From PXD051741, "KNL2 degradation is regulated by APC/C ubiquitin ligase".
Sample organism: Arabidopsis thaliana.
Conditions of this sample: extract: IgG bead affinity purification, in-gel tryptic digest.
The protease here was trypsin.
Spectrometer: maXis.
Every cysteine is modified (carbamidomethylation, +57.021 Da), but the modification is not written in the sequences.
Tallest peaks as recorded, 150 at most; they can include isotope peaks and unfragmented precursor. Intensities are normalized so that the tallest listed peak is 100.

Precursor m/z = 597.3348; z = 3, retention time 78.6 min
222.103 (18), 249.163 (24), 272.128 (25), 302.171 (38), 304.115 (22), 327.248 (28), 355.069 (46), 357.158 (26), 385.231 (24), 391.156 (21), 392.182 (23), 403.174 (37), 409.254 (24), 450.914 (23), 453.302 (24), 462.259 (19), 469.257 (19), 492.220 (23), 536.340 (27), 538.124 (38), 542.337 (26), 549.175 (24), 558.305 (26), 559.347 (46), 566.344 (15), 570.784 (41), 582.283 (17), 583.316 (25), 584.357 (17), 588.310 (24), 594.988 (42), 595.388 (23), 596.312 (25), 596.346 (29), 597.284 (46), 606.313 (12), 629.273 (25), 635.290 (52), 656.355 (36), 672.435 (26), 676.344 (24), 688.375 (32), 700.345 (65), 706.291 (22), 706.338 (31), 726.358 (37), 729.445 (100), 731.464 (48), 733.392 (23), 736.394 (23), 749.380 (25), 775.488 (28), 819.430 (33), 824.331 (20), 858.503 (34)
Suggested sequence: IYDITNVLEGIGLIEK (90%)
Precursor mass error: -2.6 ppm; Explained intensity: 19%
Interpreted peaks:
| m/z | ion |
|---|---|
| 249.163 | a2 |
| 392.182 | b3 |
| 559.347 | y5 |
| 588.310 | b5-H2O |
| 606.313 | b5 |
| 672.435 | y6 |
| 729.445 | y7 |
| 819.430 | b7 |
| 858.503 | y8 |